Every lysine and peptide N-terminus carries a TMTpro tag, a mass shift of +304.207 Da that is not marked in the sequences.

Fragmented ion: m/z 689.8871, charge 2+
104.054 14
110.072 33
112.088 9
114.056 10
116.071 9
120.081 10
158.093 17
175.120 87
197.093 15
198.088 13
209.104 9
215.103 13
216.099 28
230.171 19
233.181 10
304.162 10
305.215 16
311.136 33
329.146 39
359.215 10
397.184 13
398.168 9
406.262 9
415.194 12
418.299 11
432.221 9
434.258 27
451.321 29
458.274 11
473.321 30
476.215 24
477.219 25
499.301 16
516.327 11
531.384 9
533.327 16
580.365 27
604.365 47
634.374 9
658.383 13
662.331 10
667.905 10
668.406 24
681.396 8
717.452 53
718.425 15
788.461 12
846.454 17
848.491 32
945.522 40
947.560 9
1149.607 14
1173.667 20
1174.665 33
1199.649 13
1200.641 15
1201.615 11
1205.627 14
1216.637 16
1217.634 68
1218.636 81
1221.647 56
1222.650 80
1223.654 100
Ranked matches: {"EVALMVQER": "strong"}
Modifications: only the fixed ones; Calculated monoisotopic mass: 1377.7611 Da; Precursor error: -1.0 ppm; Matched intensity: 29%; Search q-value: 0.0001; Taxon: Mus musculus; Precursor neutral mass: 1377.760 Da; Stretches of unproven order: none
Annotated peaks:
- y_1 +R, 175.120
- y_2 +E, 304.162
- y_3 +Q, 432.221
- y_5 +MV, 662.331
- y_7 +AL, 846.454
- y_8 +V, 945.522
- b_1 +E, 434.258
- b_2 +V, 533.327
- b_3 +A, 604.365
- b_4 +L, 717.452
- b_5 +M, 848.491
- b_6 +V, 947.560
- y_1-NH3, 158.093
- y_3-NH3, 415.194
- a_1, 406.262
- Imm-M, 104.054
- Imm-R-NH3, 112.088
- whole tag, 305.215

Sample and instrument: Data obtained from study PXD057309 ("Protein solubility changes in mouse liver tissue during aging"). Sample origin: Mus musculus. The proteins underwent trypsin digestion. Acquisition: HCD on Orbitrap Exploris 480.